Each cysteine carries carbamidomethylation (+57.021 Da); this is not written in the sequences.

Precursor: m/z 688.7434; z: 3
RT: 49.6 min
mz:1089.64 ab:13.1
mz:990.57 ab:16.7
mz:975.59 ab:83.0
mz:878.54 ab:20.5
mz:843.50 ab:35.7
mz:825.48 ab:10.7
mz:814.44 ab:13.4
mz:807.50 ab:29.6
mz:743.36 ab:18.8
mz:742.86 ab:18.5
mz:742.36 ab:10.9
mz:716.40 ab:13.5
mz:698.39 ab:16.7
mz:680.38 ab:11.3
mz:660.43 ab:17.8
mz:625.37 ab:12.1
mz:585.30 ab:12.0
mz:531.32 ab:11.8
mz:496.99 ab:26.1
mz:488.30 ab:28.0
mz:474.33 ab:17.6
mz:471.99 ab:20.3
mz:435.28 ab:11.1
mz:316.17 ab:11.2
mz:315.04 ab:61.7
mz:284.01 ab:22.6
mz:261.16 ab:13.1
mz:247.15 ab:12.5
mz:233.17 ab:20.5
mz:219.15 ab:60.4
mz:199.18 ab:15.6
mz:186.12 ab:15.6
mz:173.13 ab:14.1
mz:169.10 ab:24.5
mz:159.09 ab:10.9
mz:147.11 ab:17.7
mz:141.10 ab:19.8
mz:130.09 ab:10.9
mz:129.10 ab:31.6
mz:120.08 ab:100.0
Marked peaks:
147.11  y1 +K
474.33  y4 +TLI
660.43  y6 +SV
807.50  y7 +F
878.54  y8 +A
975.59  y9 +P
488.30  y9++
247.15  b2 +VF
1089.64  b10
129.10  y1-H2O
130.09  y1-NH3
219.15  a2
141.10  int. PA-CO
169.10  int. PA
186.12  int. GK
316.17  int. PAF
120.08  imm F
Possible peptides: {"VFGKDTKISIPAFSVTLIK": "high, 90%"}
Molecular formula: C98H162N22O26
Intensity explained: 55%
Cleavages seen: 7 of 18
Species: Homo sapiens
Precursor neutral mass: 2063.208 Da
Stretches of unproven order: V1-F2, G3-I10, S14-V15, T16-I18

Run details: Material from Homo sapiens was analysed. The digest was prepared with trypsin. The technique used to fragment the peptides was HCD.